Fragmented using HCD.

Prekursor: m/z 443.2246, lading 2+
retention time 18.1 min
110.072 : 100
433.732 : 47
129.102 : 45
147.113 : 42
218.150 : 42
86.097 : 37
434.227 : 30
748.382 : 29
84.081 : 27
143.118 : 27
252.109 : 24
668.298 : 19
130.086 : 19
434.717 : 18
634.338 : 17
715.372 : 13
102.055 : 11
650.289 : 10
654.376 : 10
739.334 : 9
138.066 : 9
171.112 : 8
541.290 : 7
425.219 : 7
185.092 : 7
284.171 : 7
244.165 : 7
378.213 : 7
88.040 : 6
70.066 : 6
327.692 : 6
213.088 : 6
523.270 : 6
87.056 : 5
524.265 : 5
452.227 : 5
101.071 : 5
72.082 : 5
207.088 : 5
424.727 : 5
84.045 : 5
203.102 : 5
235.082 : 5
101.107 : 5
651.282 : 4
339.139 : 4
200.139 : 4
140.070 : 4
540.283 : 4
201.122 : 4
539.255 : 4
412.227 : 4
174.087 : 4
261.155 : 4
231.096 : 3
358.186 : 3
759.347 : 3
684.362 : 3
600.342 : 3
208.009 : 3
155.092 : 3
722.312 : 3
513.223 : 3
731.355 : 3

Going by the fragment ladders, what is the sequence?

The precursor is at m/z 443.2246, its charge is 2+, and its neutral mass is 884.435 Da.

Starting from water plus a proton (19.018), the y series reads from the C-terminus:
y1 147.113: +128.095 = K
y2 218.150: +71.037 = A
y4 434.227: +216.077 = a gap, perhaps D + T, or E + S
y6 634.338: +200.111 = a gap, perhaps L/I + S, or T + V
y7 748.382: +114.044 = N
MH+ exceeds the last y ion by 137.06, corresponding to H

b-ion ladder, read starting at the N-terminus, from a single proton (1.007):
b2 252.109: +251.102 = a gap, perhaps H + N
b3 339.139: +87.030 = S
b4 452.227: +113.088 = L/I
b5 539.255: +87.028 = S
b6 668.298: +129.043 = E
b7 739.334: +71.036 = A
How far from the last b ion to MH+ minus water? 128.10 = K

The spectrum matches HNSISEAK, whose calculated mass is 884.435 Da. The steps do not tell L from I, so the letters chosen there are not shown by the ladders.

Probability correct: 0.99
Peak identities: 147.113: y1, 218.150: y2, 434.227: y4, 634.338: y6, 748.382: y7, 252.109: b2, 339.139: b3, 452.227: b4, 539.255: b5, 668.298: b6, 739.334: b7, 129.102: y1-18, 130.086: y1-17, 200.139: y2-18, 201.122: y2-17, 731.355: y7-17, 235.082: b2-17, 650.289: b6-18, 722.312: b7-17, 434.717: p-17^2, 84.045: E-18 immonium, 84.081: K-17 immonium, 86.097: L/I immonium, 87.056: N immonium, 101.107: K immonium, 102.055: E immonium, 110.072: H immonium